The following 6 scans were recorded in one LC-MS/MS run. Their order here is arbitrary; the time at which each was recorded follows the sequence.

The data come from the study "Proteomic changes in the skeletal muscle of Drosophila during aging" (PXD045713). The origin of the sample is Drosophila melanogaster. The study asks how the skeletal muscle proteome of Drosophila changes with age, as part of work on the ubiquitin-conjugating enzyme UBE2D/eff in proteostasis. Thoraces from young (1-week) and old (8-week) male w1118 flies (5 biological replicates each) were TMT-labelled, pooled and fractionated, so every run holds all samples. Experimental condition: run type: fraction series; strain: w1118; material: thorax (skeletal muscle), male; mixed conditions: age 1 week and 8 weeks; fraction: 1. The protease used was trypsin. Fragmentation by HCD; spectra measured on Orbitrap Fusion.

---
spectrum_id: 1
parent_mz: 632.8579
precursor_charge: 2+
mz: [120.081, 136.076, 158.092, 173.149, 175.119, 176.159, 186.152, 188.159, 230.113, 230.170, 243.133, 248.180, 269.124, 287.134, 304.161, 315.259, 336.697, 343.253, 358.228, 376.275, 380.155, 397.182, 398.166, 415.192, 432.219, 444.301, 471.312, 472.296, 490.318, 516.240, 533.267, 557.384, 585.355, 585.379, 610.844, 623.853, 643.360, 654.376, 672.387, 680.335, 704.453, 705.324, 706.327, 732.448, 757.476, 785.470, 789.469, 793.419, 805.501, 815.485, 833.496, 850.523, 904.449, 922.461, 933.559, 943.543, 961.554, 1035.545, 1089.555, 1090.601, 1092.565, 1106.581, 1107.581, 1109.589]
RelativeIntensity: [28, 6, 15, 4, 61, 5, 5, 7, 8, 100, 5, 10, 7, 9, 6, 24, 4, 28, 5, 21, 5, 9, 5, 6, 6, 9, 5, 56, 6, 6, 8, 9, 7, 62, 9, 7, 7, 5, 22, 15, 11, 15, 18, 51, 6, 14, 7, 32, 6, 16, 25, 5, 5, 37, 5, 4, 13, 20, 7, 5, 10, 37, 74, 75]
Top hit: (tmt)-LELFTQER - 0.99
Fragment matches:
| m/z | ion |
|---|---|
| 120.08 | immonium F |
| 158.09 | y(1)-NH3 |
| 175.12 | y(1) |
| 230.11 | TQ internal |
| 230.17 | cleaved tag |
| 243.13 | EL internal |
| 287.13 | y(2)-NH3 |
| 304.16 | y(2) |
| 315.26 | a(1) |
| 343.25 | b(1) |
| 415.19 | y(3)-NH3 |
| 432.22 | y(3) |
| 444.30 | a(2) |
| 472.30 | b(2) |
| 516.24 | y(4)-NH3 |
| 533.27 | y(4) |
| 557.38 | a(3) |
| 585.38 | b(3) |
| 623.85 | precursor-H2O^2 |
| 680.34 | y(5) |
| 704.45 | a(4) |
| 732.45 | b(4) |
| 793.42 | y(6) |
| 805.50 | a(5) |
| 815.49 | b(5)-H2O |
| 833.50 | b(5) |
| 904.45 | y(7)-H2O |
| 922.46 | y(7) |
| 933.56 | a(6) |
| 943.54 | b(6)-H2O |
| 961.55 | b(6) |
| 1090.60 | b(7) |
tR = 76.0 min

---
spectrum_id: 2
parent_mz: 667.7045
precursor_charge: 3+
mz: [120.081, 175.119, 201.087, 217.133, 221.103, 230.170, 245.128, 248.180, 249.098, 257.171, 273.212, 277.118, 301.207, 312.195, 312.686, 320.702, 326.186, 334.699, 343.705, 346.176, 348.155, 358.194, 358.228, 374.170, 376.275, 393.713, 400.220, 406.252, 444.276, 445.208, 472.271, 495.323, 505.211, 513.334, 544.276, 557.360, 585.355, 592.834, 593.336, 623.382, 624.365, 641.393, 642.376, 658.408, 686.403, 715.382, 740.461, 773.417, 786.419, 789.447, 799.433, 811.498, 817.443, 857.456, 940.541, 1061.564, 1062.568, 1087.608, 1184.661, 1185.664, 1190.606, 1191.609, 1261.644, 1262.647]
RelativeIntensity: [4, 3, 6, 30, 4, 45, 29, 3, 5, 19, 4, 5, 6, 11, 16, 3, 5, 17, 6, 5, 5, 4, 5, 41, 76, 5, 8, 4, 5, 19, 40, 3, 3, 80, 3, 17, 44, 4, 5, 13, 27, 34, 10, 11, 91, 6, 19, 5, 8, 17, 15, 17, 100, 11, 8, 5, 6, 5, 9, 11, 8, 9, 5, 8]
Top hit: (tmt)-AGNLTMPFEAVQHK(tmt) - 0.99
Fragment matches:
| m/z | ion |
|---|---|
| 120.08 | immonium F |
| 201.09 | EA internal |
| 217.13 | PF-CO internal |
| 230.17 | cleaved tag |
| 245.13 | PF internal |
| 257.17 | y(2)^2 |
| 273.21 | a(1) |
| 277.12 | FE internal |
| 301.21 | b(1) |
| 312.69 | y(3)-NH3^2 |
| 348.16 | FEA internal |
| 358.23 | b(2) |
| 374.17 | PFE internal |
| 376.28 | y(1) |
| 406.25 | y(5)^2 |
| 444.28 | a(3) |
| 445.21 | PFEA internal |
| 472.27 | b(3) |
| 495.32 | y(2)-H2O |
| 505.21 | MPFE internal |
| 513.33 | y(2) |
| 544.28 | PFEAV internal |
| 557.36 | a(4) |
| 585.36 | b(4) |
| 592.83 | y(8)^2 |
| 593.34 | y(8)^2 isotope |
| 623.38 | y(3)-H2O |
| 624.37 | y(3)-NH3 |
| 641.39 | y(3) |
| 658.41 | a(5) |
| 686.40 | b(5) |
| 740.46 | y(4) |
| 789.45 | a(6) |
| 799.43 | b(6)-H2O |
| 811.50 | y(5) |
| 817.44 | b(6) |
| 940.54 | y(6) |
| 1061.56 | b(8) |
| 1062.57 | b(8) isotope |
| 1087.61 | y(7) |
| 1184.66 | y(8) |
| 1185.66 | y(8) isotope |
| 1190.61 | b(9) |
| 1191.61 | b(9) isotope |
| 1261.64 | b(10) |
| 1262.65 | b(10) isotope |
tR = 76.3 min

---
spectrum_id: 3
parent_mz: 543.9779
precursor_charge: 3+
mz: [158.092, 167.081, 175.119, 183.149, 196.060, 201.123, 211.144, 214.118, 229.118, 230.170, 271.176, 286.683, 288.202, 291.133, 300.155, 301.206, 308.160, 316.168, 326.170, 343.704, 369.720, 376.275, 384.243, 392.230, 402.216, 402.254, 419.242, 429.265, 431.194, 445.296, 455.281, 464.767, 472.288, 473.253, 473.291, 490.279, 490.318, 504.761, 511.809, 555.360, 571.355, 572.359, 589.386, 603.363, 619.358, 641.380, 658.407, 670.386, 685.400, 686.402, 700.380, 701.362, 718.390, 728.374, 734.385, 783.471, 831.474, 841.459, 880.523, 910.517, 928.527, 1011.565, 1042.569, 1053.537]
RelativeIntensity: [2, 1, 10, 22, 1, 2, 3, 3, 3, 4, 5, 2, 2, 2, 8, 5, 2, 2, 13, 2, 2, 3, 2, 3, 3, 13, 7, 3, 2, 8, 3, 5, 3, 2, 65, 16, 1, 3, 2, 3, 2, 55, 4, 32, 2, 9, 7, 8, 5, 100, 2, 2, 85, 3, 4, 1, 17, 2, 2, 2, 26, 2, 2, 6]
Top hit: (tmt)-ATAVNP(ox)IDLAMLR - 0.99
Fragment matches:
| m/z | ion |
|---|---|
| 158.09 | y(1)-NH3 |
| 175.12 | y(1) |
| 201.12 | ID-CO internal |
| 214.12 | VN internal |
| 229.12 | ID internal |
| 230.17 | cleaved tag |
| 271.18 | y(2)-NH3 |
| 288.20 | y(2) |
| 300.16 | DLA internal |
| 301.21 | b(1) |
| 316.17 | LAM internal |
| 384.24 | b(2)-H2O |
| 402.22 | y(3)-NH3 |
| 402.25 | b(2) |
| 419.24 | y(3) |
| 431.19 | DLAM internal |
| 445.30 | a(3) |
| 455.28 | b(3)-H2O |
| 473.25 | y(4)-NH3 |
| 473.29 | b(3) |
| 490.28 | y(4) |
| 572.36 | b(4) |
| 603.36 | y(5) |
| 658.41 | a(5) |
| 686.40 | b(5) |
| 700.38 | y(6)-H2O |
| 701.36 | y(6)-NH3 |
| 718.39 | y(6) |
| 831.47 | y(7) |
tR = 109.0 min

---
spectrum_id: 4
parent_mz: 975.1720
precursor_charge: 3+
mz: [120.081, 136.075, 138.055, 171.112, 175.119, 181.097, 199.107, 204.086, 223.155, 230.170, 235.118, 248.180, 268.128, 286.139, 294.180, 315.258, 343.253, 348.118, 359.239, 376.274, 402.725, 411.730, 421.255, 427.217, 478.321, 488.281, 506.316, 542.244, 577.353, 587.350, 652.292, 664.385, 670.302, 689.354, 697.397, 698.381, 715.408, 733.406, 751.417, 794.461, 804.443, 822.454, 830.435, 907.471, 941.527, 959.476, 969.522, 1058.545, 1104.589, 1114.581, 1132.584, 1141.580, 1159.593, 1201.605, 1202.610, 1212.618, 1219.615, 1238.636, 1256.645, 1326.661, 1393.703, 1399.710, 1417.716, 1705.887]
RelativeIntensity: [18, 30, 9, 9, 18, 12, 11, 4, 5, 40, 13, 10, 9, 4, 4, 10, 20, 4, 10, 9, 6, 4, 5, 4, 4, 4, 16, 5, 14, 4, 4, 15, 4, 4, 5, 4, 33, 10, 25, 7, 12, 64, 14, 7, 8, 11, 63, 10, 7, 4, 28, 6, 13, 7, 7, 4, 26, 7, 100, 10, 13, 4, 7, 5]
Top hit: (tmt)-LYASSAFYSPTLHPTVEDQVELAR - 0.99
Fragment matches:
| m/z | ion |
|---|---|
| 120.08 | immonium F |
| 136.08 | immonium Y |
| 171.11 | PT-CO internal |
| 175.12 | y(1) |
| 181.10 | PT-H2O internal |
| 199.11 | PT internal |
| 230.17 | cleaved tag |
| 235.12 | HP internal |
| 268.13 | SPT-H2O internal |
| 286.14 | SPT internal |
| 294.18 | y(5)^2 |
| 315.26 | a(1) |
| 343.25 | b(1) |
| 359.24 | y(3) |
| 427.22 | PTVE internal |
| 478.32 | a(2) |
| 488.28 | y(4) |
| 506.32 | b(2) |
| 542.24 | PTVED internal |
| 577.35 | b(3) |
| 587.35 | y(5) |
| 664.39 | b(4) |
| 670.30 | PTVEDQ internal |
| 697.40 | y(6)-H2O |
| 698.38 | y(6)-NH3 |
| 715.41 | y(6) |
| 733.41 | b(5)-H2O |
| 751.42 | b(5) |
| 794.46 | a(6) |
| 804.44 | b(6)-H2O |
| 822.45 | b(6) |
| 830.44 | y(7) |
| 941.53 | a(7) |
| 959.48 | y(8) |
| 969.52 | b(7) |
| 1058.55 | y(9) |
| 1104.59 | a(8) |
| 1114.58 | b(8)-H2O |
| 1132.58 | b(8) |
| 1141.58 | y(10)-H2O |
| 1159.59 | y(10) |
| 1201.61 | b(9)-H2O |
| 1202.61 | b(9)-H2O isotope |
| 1219.62 | b(9) |
| 1238.64 | y(11)-H2O |
| 1256.65 | y(11) |
| 1393.70 | y(12) |
| 1399.71 | b(11)-H2O |
| 1417.72 | b(11) |
tR = 95.6 min

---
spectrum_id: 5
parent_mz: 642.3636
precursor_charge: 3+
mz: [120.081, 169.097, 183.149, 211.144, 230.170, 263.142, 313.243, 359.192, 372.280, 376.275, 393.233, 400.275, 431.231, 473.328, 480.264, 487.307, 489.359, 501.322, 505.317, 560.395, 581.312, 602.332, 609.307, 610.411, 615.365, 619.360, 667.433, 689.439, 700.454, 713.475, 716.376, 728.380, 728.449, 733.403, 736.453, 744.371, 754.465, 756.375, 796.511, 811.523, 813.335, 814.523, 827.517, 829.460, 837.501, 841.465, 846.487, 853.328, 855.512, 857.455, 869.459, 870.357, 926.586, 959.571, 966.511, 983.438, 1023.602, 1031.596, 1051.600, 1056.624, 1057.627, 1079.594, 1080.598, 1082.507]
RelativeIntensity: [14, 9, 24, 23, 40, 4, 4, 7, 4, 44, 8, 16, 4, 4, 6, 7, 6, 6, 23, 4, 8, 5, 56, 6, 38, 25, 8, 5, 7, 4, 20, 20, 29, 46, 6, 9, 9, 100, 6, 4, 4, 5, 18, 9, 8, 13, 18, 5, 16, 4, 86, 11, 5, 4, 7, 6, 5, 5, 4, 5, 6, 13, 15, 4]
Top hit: (tmt)-YSEFLPLINNEK(tmt) - 0.99
Fragment matches:
| m/z | ion |
|---|---|
| 120.08 | immonium F |
| 183.15 | LP-CO internal |
| 211.14 | LP internal |
| 230.17 | cleaved tag |
| 376.28 | y(1) |
| 393.23 | b(1) |
| 480.26 | b(2) |
| 487.31 | y(2)-H2O |
| 505.32 | y(2) |
| 581.31 | a(3) |
| 602.33 | y(3)-NH3 |
| 609.31 | b(3) |
| 619.36 | y(3) |
| 716.38 | y(4)-NH3 |
| 728.38 | a(4) |
| 733.40 | y(4) |
| 756.38 | b(4) |
| 829.46 | y(5)-NH3 |
| 841.47 | a(5) |
| 846.49 | y(5) |
| 869.46 | b(5) |
| 959.57 | y(6) |
| 966.51 | b(6) |
| 1051.60 | a(7) |
| 1056.62 | y(7) |
| 1057.63 | y(7) isotope |
| 1079.59 | b(7) |
| 1080.60 | b(7) isotope |
tR = 111.1 min

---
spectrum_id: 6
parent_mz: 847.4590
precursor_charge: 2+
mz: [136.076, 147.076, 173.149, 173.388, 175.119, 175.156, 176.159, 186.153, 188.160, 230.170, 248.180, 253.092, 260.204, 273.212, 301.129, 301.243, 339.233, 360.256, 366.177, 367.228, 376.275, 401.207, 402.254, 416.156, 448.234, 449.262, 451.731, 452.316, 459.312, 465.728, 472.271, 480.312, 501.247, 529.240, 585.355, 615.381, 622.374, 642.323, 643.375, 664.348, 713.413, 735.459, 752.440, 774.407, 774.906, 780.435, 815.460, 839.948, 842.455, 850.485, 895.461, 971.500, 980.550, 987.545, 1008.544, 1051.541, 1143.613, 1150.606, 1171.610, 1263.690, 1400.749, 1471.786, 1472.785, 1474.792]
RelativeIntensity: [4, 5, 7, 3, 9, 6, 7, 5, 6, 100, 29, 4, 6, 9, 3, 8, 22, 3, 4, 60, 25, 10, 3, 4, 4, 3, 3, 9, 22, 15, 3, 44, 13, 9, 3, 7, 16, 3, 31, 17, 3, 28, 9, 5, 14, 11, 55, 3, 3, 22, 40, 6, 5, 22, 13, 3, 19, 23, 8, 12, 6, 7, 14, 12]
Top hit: (tmt)-HLYHDLYM(ox)K(tmt) - 0.99
Fragment matches:
| m/z | ion |
|---|---|
| 136.08 | immonium Y |
| 230.17 | cleaved tag |
| 339.23 | a(1) |
| 366.18 | HDL internal |
| 367.23 | b(1) |
| 376.28 | y(1) |
| 416.16 | YHD internal |
| 448.23 | b(5)^2 |
| 452.32 | a(2) |
| 459.31 | y(2)-CH4SO |
| 480.31 | b(2) |
| 529.24 | LYHD internal |
| 615.38 | a(3) |
| 622.37 | y(3)-CH4SO |
| 643.38 | b(3) |
| 664.35 | y(8)^2 |
| 735.46 | y(4)-CH4SO |
| 752.44 | a(4) |
| 780.44 | b(4) |
| 815.46 | precursor-CH4SO^2 |
| 850.49 | y(5)-CH4SO |
| 895.46 | b(5) |
| 980.55 | a(6) |
| 987.55 | y(6)-CH4SO |
| 1008.54 | b(6) |
| 1051.54 | y(6) |
| 1143.61 | a(7) |
| 1150.61 | y(7)-CH4SO |
| 1171.61 | b(7) |
| 1263.69 | y(8)-CH4SO |
tR = 37.1 min